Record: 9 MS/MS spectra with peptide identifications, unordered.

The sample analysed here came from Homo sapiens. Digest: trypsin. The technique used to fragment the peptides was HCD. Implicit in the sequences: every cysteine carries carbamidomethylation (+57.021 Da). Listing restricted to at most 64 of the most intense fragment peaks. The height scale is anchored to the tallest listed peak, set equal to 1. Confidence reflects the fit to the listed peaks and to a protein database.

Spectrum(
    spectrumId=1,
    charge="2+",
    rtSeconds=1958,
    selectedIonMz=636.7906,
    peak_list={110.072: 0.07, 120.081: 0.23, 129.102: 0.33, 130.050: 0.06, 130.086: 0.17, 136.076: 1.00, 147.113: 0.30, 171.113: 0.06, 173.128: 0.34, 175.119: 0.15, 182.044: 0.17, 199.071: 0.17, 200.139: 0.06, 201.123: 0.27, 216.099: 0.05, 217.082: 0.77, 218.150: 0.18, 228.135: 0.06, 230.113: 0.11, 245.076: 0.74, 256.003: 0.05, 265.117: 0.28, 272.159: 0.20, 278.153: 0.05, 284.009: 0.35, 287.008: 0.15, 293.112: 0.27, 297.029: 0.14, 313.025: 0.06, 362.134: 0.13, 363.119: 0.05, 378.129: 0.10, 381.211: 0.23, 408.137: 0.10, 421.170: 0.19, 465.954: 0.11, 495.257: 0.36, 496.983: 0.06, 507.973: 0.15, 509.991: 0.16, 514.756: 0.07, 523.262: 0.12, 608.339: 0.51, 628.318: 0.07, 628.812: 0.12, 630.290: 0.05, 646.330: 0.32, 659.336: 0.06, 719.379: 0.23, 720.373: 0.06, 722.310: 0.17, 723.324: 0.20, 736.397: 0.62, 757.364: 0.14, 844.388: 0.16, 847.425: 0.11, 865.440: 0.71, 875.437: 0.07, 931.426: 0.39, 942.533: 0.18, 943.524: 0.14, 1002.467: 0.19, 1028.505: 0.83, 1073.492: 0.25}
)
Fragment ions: 129.102 [y1-H2O] | 130.086 [y1-NH3] | 136.076 [imm(Y)] | 147.113 [y1] | 200.139 [y2-H2O] | 201.123 [y2-NH3] | 217.082 [a2] | 218.150 [y2] | 228.135 [int(LN)] | 245.076 [b2] | 265.117 [int(EY-CO)] | 293.112 [int(EY)] | 381.211 [y3] | 408.137 [b3] | 421.170 [int(YEQ)] | 495.257 [y4] | 514.756 [y8²⁺] | 608.339 [y5] | 719.379 [y6-NH3] | 736.397 [y6] | 847.425 [y7-H2O] | 865.440 [y7] | 1028.505 [y8]
Match: N(deam)EYEQLNYAK (firm)
Modified residues: deamidation on N1

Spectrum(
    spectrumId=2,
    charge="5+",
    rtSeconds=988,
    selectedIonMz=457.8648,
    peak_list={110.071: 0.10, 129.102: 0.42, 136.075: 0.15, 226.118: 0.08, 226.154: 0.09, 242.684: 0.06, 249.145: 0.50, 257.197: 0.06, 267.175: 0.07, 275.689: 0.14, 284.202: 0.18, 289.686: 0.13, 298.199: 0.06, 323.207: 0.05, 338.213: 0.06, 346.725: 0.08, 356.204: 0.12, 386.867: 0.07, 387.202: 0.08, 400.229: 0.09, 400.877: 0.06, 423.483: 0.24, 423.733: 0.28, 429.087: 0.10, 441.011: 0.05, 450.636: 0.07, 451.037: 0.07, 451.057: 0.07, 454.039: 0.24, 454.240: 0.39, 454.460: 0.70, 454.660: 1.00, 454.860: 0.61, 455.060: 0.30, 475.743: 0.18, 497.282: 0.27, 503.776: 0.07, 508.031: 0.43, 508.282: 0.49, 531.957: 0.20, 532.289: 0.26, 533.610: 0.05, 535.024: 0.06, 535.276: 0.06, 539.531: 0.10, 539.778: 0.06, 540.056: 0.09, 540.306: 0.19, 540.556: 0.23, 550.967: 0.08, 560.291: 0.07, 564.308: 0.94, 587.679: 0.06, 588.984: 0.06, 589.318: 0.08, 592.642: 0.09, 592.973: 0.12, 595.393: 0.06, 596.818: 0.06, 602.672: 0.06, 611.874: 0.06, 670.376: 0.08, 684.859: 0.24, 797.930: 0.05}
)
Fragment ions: 110.071 [imm(H)] | 129.102 [b2²⁺] | 249.145 [y4²⁺] | 257.197 [b2] | 289.686 [b5-NH3²⁺] | 298.199 [b5²⁺] | 323.207 [int(PPK)] | 338.213 [b6-NH3²⁺] | 346.725 [b6²⁺] | 400.229 [y3] | 400.877 [y10³⁺] | 454.460 [p-NH3⁵⁺] | 454.660 [p-NH3⁵⁺+i] | 454.860 [p-NH3⁵⁺+2i] | 455.060 [p-NH3⁵⁺+3i] | 475.743 [y8²⁺] | 497.282 [y4] | 531.957 [y14³⁺] | 532.289 [y9²⁺] | 564.308 [y15³⁺] | 595.393 [b5] | 611.874 [b11²⁺] | 684.859 [y12²⁺]
Match: KKPQLPPKPAHLTQSHPPQR (good)
Modified residues: none

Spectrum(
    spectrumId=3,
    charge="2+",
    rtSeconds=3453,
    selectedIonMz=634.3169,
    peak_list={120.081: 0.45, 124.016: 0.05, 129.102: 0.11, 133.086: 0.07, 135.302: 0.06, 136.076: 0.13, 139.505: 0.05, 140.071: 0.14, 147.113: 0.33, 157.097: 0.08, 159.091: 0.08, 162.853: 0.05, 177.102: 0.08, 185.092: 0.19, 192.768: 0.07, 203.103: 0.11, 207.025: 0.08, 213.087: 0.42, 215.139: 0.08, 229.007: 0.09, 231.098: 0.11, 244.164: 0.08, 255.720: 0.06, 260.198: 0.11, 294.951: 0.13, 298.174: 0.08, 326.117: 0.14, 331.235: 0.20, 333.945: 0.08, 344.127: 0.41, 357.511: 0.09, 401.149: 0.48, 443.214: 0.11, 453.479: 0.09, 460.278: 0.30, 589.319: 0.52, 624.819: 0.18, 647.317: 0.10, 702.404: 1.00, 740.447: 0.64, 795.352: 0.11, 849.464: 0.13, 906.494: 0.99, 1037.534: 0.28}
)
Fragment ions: 120.081 [imm(F)] | 129.102 [y1-H2O] | 147.113 [y1] | 203.103 [a2] | 213.087 [b2-H2O] | 231.098 [b2] | 260.198 [y2] | 331.235 [y3] | 344.127 [b3-H2O] | 401.149 [b4-H2O] | 443.214 [int(LEEA)] | 460.278 [y4] | 589.319 [y5] | 702.404 [y6] | 906.494 [y8] | 1037.534 [y9]
Match: Q(deam)TMGFLEEALK (firm)
Modified residues: deamidation on Q1

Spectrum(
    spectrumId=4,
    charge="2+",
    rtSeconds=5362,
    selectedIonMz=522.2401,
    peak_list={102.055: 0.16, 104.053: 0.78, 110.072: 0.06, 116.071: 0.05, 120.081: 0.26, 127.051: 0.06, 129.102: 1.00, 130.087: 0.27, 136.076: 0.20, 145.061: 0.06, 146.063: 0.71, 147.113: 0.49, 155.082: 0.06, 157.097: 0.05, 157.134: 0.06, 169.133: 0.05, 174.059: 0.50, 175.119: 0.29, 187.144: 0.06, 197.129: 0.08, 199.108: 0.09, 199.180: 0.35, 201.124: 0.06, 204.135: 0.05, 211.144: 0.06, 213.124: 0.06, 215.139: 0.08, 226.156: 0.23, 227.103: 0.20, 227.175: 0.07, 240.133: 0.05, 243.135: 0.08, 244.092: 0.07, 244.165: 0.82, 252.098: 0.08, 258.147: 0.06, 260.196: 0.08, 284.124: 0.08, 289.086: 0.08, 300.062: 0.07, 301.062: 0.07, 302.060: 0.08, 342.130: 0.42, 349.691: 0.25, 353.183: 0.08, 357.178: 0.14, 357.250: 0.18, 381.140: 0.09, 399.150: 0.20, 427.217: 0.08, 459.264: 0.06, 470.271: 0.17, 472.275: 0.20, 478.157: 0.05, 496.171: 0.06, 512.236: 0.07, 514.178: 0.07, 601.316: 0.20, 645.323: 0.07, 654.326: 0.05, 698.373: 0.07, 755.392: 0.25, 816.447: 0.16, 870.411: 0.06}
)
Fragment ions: 102.055 [imm(E)] | 104.053 [imm(M)] | 129.102 [y1-H2O] | 130.087 [y1-NH3] | 147.113 [y1] | 226.156 [y2-H2O] | 244.165 [y2] | 284.124 [int(GPE)] | 342.130 [int(PED)] | 349.691 [y6²⁺] | 357.250 [y3] | 399.150 [int(GPED)] | 472.275 [y4] | 601.316 [y5] | 698.373 [y6] | 755.392 [y7]
Match: (carb)-MNGPEDLPK (good)
Modified residues: carbamylation on the N-terminus

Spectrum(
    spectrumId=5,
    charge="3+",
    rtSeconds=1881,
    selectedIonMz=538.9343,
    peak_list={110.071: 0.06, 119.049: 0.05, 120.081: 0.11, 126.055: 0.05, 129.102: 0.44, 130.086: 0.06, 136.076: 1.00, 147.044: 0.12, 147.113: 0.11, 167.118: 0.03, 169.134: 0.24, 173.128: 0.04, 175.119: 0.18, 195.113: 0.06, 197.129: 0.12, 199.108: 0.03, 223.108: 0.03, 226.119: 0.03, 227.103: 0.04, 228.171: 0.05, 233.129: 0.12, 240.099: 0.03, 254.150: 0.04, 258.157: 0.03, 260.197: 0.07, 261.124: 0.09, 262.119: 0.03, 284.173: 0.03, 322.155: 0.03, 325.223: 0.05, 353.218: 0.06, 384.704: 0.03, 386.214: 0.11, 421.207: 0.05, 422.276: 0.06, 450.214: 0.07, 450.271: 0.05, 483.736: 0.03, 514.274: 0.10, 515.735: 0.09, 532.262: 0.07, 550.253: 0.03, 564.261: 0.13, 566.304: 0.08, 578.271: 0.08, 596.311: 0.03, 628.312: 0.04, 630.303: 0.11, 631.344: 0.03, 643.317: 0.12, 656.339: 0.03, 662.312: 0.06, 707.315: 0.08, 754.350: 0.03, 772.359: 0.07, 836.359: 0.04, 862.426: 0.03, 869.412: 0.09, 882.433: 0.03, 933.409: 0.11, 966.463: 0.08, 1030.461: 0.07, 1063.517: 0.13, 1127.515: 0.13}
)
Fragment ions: 136.076 [imm(Y)] | 167.118 [int(PP-CO)] | 169.134 [int(PV-CO)] | 175.119 [y1] | 195.113 [int(PP)] | 197.129 [int(PV)] | 199.108 [int(PE-CO)] | 227.103 [int(PE)] | 228.171 [int(VK)] | 233.129 [a2] | 258.157 [y2-CH4SO] | 261.124 [b2] | 322.155 [y2] | 325.223 [int(PVK)] | 386.214 [y3-CH4SO] | 421.207 [int(PPPE)] | 422.276 [int(PVKP)] | 450.214 [y3] | 483.736 [y8-CH4SO²⁺] | 514.274 [y4-CH4SO] | 515.735 [y8²⁺] | 532.262 [y9-CH4SO²⁺] | 550.253 [int(PPPEE)] | 564.261 [y9²⁺] | 578.271 [y4] | 596.311 [y10-CH4SO²⁺] | 628.312 [y10²⁺] | 643.317 [y5-CH4SO] | 707.315 [y5] | 772.359 [y6-CH4SO] | 836.359 [y6] | 869.412 [y7-CH4SO] | 933.409 [y7] | 966.463 [y8-CH4SO] | 1030.461 [y8] | 1063.517 [y9-CH4SO] | 1127.515 [y9]
Match: YPVKPPPEEQQM(ox)R (firm)
Modified residues: oxidation on M12

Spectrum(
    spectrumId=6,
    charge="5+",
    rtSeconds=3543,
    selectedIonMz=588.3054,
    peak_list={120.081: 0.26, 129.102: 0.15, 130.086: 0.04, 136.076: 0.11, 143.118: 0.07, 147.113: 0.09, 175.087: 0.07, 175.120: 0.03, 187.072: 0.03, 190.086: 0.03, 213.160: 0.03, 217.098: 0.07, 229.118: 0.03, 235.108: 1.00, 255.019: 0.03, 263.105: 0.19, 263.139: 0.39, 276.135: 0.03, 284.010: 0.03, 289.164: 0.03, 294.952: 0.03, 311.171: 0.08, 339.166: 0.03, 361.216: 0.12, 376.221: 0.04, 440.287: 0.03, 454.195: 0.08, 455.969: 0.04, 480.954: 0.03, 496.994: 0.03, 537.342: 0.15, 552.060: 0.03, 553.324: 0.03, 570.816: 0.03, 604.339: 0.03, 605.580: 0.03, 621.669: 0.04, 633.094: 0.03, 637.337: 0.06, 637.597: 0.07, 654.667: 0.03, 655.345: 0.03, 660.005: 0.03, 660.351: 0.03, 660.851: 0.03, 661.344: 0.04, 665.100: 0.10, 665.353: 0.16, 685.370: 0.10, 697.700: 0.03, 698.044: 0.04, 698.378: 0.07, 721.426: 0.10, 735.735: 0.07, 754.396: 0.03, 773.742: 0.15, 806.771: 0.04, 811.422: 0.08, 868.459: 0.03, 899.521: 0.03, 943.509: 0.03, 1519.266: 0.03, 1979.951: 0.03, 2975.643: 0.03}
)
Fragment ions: 120.081 [imm(F)] | 129.102 [y1-H2O] | 130.086 [y1-NH3] | 136.076 [imm(Y)] | 147.113 [y1] | 187.072 [int(EG)] | 229.118 [int(DL)] | 235.108 [a2] | 263.105 [b2] | 361.216 [y7²⁺] | 440.287 [y4] | 537.342 [y5] | 621.669 [y16³⁺] | 660.005 [y17³⁺] | 685.370 [y12²⁺] | 697.700 [y18³⁺] | 721.426 [y7] | 773.742 [y20³⁺] | 806.771 [y21³⁺] | 811.422 [y14²⁺]
Match: DFEGAVDLLDKLN(deam)HYLEDKPSPPPVK (good)
Modified residues: deamidation on N13

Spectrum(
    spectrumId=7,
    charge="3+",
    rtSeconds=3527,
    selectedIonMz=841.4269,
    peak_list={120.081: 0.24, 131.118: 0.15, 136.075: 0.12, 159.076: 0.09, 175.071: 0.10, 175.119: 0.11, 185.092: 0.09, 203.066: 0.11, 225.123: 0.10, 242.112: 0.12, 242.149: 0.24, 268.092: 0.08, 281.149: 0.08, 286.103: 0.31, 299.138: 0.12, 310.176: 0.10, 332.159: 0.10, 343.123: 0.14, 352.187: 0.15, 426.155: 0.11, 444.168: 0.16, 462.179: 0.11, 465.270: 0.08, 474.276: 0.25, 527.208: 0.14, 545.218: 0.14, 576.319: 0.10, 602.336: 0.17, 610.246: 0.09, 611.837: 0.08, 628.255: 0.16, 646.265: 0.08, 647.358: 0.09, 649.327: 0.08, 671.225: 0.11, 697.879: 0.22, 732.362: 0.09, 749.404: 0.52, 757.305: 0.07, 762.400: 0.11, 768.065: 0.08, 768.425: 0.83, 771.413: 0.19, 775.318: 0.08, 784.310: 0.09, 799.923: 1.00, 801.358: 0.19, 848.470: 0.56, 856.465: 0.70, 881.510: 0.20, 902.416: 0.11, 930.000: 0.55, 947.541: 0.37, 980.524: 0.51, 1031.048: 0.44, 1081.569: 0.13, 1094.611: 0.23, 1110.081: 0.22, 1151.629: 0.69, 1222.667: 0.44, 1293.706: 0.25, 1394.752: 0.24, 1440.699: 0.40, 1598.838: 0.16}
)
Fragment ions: 120.081 [imm(F)] | 159.076 [int(TG)] | 175.071 [a2] | 175.119 [y1] | 203.066 [b2] | 286.103 [b3-H2O] | 343.123 [b4-H2O] | 444.168 [b5-H2O] | 462.179 [b5] | 474.276 [y4] | 545.218 [b6-H2O] | 576.319 [y10²⁺] | 602.336 [y5] | 611.837 [y11²⁺] | 646.265 [b7-H2O] | 647.358 [y12²⁺] | 697.879 [y13²⁺] | 749.404 [y6] | 771.413 [y14²⁺] | 799.923 [y15²⁺] | 848.470 [y7] | 856.465 [y16²⁺] | 930.000 [y17²⁺] | 947.541 [y8] | 980.524 [y18²⁺] | 1031.048 [y19²⁺] | 1081.569 [y20²⁺] | 1094.611 [y9] | 1110.081 [y21²⁺] | 1151.629 [y10] | 1222.667 [y11] | 1293.706 [y12] | 1394.752 [y13] | 1598.838 [y15]
Match: DSTGTTTFLGFTAAGFVVFQGNKR (firm)
Modified residues: none

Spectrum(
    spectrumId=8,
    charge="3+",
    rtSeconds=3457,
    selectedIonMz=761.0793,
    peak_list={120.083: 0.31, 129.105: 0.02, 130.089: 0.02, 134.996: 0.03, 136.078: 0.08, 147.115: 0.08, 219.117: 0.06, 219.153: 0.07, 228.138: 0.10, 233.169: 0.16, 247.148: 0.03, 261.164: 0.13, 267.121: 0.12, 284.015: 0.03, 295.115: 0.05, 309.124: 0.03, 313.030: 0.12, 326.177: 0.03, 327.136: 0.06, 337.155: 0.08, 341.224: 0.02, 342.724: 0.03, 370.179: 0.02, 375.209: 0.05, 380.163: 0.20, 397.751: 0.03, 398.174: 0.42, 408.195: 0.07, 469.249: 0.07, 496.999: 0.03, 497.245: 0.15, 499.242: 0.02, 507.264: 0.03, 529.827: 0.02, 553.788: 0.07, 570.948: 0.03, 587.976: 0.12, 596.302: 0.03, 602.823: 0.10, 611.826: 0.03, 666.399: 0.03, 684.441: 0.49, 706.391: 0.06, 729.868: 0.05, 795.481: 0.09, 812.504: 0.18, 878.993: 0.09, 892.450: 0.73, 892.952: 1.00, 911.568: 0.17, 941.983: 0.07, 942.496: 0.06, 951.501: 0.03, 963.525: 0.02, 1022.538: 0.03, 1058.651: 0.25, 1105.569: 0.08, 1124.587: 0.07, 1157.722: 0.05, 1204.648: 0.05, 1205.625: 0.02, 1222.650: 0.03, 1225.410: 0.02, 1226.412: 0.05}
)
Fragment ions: 120.083 [imm(F)] | 129.105 [y1-H2O] | 130.089 [y1-NH3] | 147.115 [y1] | 228.138 [int(GGL)] | 233.169 [a2] | 261.164 [b2] | 326.177 [int(PLD)] | 342.724 [y6²⁺] | 375.209 [int(FVQ)] | 397.751 [y7-H2O²⁺] | 529.827 [y9²⁺] | 684.441 [y6] | 795.481 [y7-NH3] | 812.504 [y7] | 911.568 [y8] | 951.501 [b10] | 1022.538 [b11] | 1058.651 [y9] | 1105.569 [b12-H2O] | 1157.722 [y10] | 1204.648 [b13-H2O] | 1222.650 [b13]
Match: FLFGGLAGMGATVFVQPLDLVK selected as M+1 (good)
Modified residues: none

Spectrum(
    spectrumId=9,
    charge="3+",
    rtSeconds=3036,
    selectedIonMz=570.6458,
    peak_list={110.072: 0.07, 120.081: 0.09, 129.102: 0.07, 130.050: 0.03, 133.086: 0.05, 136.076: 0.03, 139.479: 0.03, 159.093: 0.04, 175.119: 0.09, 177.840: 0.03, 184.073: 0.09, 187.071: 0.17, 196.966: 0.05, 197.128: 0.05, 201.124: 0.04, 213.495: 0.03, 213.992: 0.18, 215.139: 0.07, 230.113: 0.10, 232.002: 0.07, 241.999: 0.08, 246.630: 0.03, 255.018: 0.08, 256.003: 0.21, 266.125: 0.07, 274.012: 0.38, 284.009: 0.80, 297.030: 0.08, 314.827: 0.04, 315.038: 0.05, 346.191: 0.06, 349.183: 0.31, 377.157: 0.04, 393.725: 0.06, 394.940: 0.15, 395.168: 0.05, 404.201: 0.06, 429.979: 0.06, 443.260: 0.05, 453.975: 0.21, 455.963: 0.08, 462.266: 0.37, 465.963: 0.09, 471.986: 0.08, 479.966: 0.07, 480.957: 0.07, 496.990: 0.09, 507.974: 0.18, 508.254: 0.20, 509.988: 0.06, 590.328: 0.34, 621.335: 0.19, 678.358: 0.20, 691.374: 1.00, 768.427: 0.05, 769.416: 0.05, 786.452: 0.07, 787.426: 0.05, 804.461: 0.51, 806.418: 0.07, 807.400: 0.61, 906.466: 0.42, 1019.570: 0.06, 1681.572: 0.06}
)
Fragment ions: 110.072 [imm(H)] | 175.119 [y1] | 187.071 [int(GE)] | 197.128 [int(LT-H2O)] | 201.124 [int(LS)] | 215.139 [int(LT)] | 230.113 [int(TQ)] | 266.125 [b2] | 346.191 [y6²⁺] | 349.183 [y3] | 377.157 [b3-H2O] | 393.725 [y7-H2O²⁺] | 395.168 [b3] | 404.201 [b7²⁺] | 443.260 [y8-H2O²⁺] | 462.266 [y4] | 508.254 [b4] | 590.328 [y5] | 621.335 [b5] | 678.358 [b6] | 691.374 [y6] | 786.452 [y7-H2O] | 787.426 [y7-NH3] | 804.461 [y7] | 807.400 [b7] | 906.466 [b8]
Match: HQQ(deam)LLGEVLTQLSSR (good); HQ(deam)QLLGEVLTQLSSR (speculative)
The doubt is over which residue is modified.
Modified residues: deamidation on Q3